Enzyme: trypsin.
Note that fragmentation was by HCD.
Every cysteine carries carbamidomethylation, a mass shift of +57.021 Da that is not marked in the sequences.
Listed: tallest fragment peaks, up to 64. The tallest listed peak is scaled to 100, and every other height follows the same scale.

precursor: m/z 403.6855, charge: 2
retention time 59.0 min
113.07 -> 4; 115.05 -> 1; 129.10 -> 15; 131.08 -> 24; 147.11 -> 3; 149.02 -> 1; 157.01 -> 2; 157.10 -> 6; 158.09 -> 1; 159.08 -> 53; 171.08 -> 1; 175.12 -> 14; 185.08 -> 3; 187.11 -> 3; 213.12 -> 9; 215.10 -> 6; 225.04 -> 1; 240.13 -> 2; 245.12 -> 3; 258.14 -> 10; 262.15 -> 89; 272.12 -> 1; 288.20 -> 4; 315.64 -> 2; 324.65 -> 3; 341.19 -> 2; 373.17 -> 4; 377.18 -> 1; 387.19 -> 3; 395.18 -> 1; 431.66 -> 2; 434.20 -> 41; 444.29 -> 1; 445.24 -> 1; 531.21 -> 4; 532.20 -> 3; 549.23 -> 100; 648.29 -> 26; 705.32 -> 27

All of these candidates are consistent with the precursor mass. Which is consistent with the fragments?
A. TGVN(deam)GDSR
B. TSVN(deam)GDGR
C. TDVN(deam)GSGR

Choose A, TGVN(deam)GDSR. Ion types: b and y; matched: 11 for A, 2 for B and 2 for C.

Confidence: 99%
Labelled peaks: GV-CO internal 129.10, a2 131.08, GV internal 157.10, y1-NH3 158.09, b2 159.08, y1 175.12, VN(deam)-CO internal 187.11, VN(deam) internal 215.10, b3-H2O 240.13, y2-NH3 245.12, b3 258.14, y2 262.15, GVN(deam) internal 272.12, y6-H2O++ 315.64, y6++ 324.65, b4 373.17, y3 377.18, y4 434.20, y5-H2O 531.21, y5-NH3 532.20, y5 549.23, y6 648.29, y7 705.32